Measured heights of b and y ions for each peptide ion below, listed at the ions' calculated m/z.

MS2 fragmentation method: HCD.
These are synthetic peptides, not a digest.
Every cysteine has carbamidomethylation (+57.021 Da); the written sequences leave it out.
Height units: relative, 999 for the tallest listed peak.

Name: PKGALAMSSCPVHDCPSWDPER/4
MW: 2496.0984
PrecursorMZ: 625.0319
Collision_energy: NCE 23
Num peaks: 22
335.19 154 b7(2+)
401.21 461 y3
443.71 154 y7(2+)
502.24 154 b10(2+)
516.24 307 y4
537.91 77 b15(3+)
538.33 307 b6
552.23 77 y13(3+)
581.24 154 y9(2+)
599.27 154 b17(3+)
653.93 230 y16(3+)
669.38 230 b7
699.64 154 b19(3+)
702.32 307 y5
747.83 999 y12(2+)
806.36 307 b15(2+)
827.84 461 y13(2+)
871.36 615 y14(2+)
886.41 77 y7
898.40 230 b17(2+)
914.87 845 y15(2+)
980.39 77 y16(2+)

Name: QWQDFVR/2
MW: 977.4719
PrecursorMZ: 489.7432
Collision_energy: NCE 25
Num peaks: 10
175.12 380 y1
274.19 290 y2
315.15 140 b2
332.67 170 y5(2+)
421.26 480 y3
425.71 50 y6(2+)
443.20 20 b3
536.28 999 y4
664.34 999 y5
850.42 110 y6

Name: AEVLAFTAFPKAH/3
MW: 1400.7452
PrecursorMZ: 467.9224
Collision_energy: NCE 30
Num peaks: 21
156.08 220 y1
201.09 999 b2
226.63 30 y4(2+)
227.11 110 y2
300.16 240 b3
335.69 20 y6(2+)
355.21 60 y3
386.21 150 y7(2+)
413.24 30 b4
452.26 869 y4
459.75 270 y8(2+)
484.28 20 b5
495.26 260 y9(2+)
551.81 180 y10(2+)
599.33 370 y5
601.34 90 y11(2+)
665.86 20 y12(2+)
670.37 350 y6
771.41 470 y7
918.48 230 y8
989.52 230 y9

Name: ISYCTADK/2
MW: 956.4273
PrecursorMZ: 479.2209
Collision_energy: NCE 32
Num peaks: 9
147.11 40 y1
201.12 170 b2
262.14 80 y2
333.18 110 y3
379.16 50 y6(2+)
434.22 210 y4
594.26 280 y5
757.32 529 y6
844.35 999 y7

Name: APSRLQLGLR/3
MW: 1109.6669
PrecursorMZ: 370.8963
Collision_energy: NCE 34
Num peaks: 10
169.10 30 b2
175.12 390 y1
288.20 30 y2
345.22 190 y3
428.28 70 y7(2+)
458.31 130 y4
471.80 999 y8(2+)
520.32 509 y9(2+)
586.37 60 y5
699.45 80 y6

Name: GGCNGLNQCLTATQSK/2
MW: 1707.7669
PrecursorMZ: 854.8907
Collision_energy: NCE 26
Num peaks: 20
147.11 100 y1
234.14 340 y2
275.08 160 b3
362.20 270 y3
389.12 130 b4
463.25 769 y4
534.29 589 y5
559.23 130 b6
635.34 709 y6
660.83 110 y12(2+)
673.27 120 b7
748.42 370 y7
797.87 140 y14(2+)
801.33 140 b8
908.45 579 y8
1036.51 509 y9
1150.55 999 y10
1263.64 240 y11
1320.66 350 y12
1434.70 160 y13

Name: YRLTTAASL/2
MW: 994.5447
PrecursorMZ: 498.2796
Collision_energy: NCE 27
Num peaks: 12
132.10 300 y1
219.13 619 y2
290.17 30 y3
320.17 20 b2
353.70 30 b6(2+)
389.22 40 b7(2+)
432.73 60 b8(2+)
534.30 40 b4
635.35 90 b5
706.39 420 b6
777.43 999 b7
864.46 440 b8